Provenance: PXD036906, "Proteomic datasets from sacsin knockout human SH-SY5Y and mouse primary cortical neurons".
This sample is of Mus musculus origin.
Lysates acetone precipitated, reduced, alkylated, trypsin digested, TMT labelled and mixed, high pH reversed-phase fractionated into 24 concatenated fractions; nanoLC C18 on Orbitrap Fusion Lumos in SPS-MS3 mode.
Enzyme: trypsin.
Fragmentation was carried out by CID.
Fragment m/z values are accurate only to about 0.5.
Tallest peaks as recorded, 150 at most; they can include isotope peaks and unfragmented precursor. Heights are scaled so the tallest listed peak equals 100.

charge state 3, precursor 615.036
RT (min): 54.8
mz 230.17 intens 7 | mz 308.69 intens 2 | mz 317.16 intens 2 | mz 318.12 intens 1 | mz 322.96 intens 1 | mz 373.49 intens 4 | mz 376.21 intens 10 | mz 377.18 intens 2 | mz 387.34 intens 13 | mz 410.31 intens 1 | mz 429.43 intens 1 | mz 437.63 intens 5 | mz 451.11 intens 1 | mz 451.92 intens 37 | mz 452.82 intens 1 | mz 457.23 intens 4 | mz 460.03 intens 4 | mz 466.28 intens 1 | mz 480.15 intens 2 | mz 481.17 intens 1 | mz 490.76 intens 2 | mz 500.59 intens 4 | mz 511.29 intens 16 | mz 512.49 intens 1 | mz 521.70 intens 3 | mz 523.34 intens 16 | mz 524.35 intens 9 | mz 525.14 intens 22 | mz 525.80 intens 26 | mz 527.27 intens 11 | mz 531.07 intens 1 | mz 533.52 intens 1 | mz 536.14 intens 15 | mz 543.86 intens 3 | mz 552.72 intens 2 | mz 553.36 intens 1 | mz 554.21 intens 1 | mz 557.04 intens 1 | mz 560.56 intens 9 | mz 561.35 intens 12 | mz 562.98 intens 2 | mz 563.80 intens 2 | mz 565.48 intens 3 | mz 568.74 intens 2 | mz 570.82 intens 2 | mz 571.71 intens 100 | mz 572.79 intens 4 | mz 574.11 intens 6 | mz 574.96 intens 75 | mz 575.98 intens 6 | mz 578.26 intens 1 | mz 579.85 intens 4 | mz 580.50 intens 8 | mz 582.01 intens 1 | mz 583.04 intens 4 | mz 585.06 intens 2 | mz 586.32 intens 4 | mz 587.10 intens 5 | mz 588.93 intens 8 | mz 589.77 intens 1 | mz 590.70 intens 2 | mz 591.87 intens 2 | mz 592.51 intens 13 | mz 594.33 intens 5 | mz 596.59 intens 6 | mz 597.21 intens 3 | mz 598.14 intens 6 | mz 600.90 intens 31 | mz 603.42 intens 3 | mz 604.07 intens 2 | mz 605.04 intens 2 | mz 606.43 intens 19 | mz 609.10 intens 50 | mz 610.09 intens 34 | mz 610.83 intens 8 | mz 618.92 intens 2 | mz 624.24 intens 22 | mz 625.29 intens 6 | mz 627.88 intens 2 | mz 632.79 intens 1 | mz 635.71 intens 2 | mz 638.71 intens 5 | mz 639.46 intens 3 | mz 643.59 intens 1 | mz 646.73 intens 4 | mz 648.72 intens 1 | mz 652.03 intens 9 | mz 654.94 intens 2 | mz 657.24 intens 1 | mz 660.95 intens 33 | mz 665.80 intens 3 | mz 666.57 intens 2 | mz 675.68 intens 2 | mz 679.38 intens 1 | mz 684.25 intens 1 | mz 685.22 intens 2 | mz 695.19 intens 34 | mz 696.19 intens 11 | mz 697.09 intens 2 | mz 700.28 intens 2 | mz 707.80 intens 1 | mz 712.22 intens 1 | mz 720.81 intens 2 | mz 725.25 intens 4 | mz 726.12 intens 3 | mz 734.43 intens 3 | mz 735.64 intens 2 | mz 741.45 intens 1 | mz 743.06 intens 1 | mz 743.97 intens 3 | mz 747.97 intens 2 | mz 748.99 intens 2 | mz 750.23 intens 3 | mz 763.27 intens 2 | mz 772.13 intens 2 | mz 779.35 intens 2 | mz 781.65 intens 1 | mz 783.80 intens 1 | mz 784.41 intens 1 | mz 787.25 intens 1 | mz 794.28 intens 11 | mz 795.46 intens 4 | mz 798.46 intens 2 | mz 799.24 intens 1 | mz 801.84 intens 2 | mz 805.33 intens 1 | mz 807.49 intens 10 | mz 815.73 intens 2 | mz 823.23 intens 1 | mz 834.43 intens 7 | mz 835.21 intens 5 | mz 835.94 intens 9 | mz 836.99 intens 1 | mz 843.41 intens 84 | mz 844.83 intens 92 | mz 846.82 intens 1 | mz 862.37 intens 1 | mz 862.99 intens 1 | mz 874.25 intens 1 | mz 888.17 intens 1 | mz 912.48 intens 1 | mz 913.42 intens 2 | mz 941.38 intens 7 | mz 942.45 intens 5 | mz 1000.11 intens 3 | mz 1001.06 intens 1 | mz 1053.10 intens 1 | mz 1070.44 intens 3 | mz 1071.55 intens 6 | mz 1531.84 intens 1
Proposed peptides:
#1 (tmt)-GK(tmt)EEFVATFK(tmt) (0.99)
Mods: a TMT 6/10/11-plex tag on the N-terminus, a TMT 6/10/11-plex tag on K2 and a TMT 6/10/11-plex tag on K10 | Formula: C78[13C]12H142N15[15N]3O22 | Calculated mass: 1842.0860 Da | Cleavages seen: 7 of 9 | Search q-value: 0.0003 | Neutral mass: 1842.086 Da | Stretches of unproven order: G1-E3
Ions assigned:
y1: 376.21
y1 M+1: 377.18
b3^2: 387.34
b4^2: 451.92
y2: 523.34
b5^2: 525.80
y7-NH3^2 or y7-H2O^2: 527.27
y7^2: 536.14
b6^2: 574.96
prec-H2O^3: 609.10
y3: 624.24
y3 M+1: 625.29
b8-H2O^2: 652.03
b8^2: 660.95
y4: 695.19
y4 M+1: 696.19
b9^2: 734.43
y5: 794.28
y5 M+1: 795.46
y6: 941.38
y6 M+1: 942.45
y7: 1070.44